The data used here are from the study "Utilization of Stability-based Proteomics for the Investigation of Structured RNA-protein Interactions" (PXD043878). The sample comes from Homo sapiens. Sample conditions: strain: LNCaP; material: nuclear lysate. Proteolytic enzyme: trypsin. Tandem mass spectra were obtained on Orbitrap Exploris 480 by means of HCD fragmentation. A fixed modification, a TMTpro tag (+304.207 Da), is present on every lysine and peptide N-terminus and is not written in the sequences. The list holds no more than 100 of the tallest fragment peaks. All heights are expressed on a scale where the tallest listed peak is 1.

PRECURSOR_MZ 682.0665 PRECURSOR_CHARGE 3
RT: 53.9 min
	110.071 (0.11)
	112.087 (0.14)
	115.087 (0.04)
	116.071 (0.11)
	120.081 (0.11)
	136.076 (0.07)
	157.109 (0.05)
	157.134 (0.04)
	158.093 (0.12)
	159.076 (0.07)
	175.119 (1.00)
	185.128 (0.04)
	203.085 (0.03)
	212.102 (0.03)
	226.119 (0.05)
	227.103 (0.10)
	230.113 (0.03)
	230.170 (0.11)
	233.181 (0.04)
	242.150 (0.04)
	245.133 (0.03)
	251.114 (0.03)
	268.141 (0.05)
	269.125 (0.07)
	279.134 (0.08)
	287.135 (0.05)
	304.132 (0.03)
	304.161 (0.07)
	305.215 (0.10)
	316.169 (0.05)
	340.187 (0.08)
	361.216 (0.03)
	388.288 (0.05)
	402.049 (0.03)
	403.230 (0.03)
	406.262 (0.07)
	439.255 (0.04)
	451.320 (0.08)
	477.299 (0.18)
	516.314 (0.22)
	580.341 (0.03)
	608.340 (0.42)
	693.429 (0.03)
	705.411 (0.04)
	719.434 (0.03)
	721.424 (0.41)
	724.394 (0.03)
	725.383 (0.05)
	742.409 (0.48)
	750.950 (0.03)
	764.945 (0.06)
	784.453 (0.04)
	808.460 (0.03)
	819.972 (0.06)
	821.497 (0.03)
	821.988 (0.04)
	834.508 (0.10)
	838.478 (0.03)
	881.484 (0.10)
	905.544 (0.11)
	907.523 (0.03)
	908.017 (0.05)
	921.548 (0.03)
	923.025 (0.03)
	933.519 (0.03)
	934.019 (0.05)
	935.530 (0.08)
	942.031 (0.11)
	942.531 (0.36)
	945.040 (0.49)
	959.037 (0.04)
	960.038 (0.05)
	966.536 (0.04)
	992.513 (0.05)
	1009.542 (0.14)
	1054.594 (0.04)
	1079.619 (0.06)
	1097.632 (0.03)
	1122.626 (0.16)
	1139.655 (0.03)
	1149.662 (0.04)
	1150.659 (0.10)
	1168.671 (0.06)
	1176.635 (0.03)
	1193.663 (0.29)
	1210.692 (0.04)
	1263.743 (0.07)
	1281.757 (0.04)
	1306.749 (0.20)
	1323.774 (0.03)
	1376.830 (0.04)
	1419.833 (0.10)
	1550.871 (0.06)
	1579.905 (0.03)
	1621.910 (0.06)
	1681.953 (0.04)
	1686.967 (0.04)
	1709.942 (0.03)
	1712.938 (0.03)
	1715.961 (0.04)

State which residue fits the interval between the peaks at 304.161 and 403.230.
The distance between the peaks is 99.069, which fits the residue mass of valine (V), 99.068.

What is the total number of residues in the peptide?
Residue count: 15.

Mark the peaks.
175.119 y1+
304.161 y2+
403.230 y3+
516.314 y4+
742.409 y6+
1139.655 y9+
1210.692 y10+
1323.774 y11+
784.453 y13++
819.972 y14++
406.262 b1+
477.299 b2+
608.340 b3+
721.424 b4+
834.508 b5+
905.544 b6+
764.945 b11++
157.109 y1-H2O+
158.093 y1-NH3+
287.135 y2-NH3+
724.394 y6-H2O+
725.383 y6-NH3+
881.484 y7-NH3+
1009.542 y8-NH3+
1122.626 y9-NH3+
1193.663 y10-NH3+
1306.749 y11-NH3+
1419.833 y12-NH3+
1550.871 y13-NH3+
1621.910 y14-NH3+
580.341 a3+
693.429 a4+
157.134 internal LA-CO
185.128 internal LA
203.085 internal AM
227.103 internal PE
242.150 internal LQ
245.133 internal ML
316.169 internal AML
340.187 internal PEL
439.255 internal PELV
112.087 imm R-NH3
305.215 whole tag

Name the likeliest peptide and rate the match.
TAMLLALQRPELVER [near certain, 99%]

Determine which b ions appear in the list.
b1, b2, b3, b4, b5, b6 and b11.

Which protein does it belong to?
sn-1-specific diacylglycerol lipase ABHD11 (ABHD11, Q8NFV4), residues 137 to 151.

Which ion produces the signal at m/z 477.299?
That peak, m/z 477.299, is b2+: the first 2 residues (TA), charge 1+.

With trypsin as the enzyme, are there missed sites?
Missed sites: 0.